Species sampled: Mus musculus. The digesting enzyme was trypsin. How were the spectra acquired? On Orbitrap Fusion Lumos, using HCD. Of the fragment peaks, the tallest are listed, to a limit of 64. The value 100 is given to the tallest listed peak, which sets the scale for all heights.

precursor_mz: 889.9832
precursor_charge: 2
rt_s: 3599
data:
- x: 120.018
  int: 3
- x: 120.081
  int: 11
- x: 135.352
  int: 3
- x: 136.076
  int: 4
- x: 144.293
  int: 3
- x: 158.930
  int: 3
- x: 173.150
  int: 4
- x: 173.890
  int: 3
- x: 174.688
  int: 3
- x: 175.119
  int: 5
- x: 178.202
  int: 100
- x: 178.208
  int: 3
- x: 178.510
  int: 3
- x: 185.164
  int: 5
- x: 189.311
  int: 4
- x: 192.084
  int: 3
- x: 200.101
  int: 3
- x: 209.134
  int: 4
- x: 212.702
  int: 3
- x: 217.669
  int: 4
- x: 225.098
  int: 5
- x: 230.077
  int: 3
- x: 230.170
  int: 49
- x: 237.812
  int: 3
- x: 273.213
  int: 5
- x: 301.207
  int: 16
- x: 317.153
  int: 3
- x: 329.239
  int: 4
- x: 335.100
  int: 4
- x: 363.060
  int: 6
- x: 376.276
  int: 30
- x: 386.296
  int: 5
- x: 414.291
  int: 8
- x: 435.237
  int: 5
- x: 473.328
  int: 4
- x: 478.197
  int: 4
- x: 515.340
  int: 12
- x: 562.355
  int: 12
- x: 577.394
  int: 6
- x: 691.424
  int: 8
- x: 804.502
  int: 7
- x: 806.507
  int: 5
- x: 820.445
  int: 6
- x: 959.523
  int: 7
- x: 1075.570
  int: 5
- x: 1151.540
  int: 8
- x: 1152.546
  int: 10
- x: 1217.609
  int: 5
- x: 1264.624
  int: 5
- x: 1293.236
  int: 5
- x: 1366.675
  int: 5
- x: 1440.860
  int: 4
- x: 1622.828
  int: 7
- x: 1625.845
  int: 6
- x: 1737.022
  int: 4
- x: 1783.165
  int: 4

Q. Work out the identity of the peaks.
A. y1 = 376.28, y2 = 562.36, y4 = 820.45, y7 = 1151.54, y8 = 1264.62, b1 = 301.21, b2 = 414.29, b3 = 515.34, b7 = 959.52, b9 = 1217.61, a1 = 273.21, a2 = 386.30, cleaved tag = 230.17, y7+i = 1152.55

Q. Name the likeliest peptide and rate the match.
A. [TMT6plex]-AITISEDEEWK[TMT6plex]
Confidence in the match: 99%
Not ruled out: none

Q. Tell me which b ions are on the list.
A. b1, b2, b3, b7 and b9.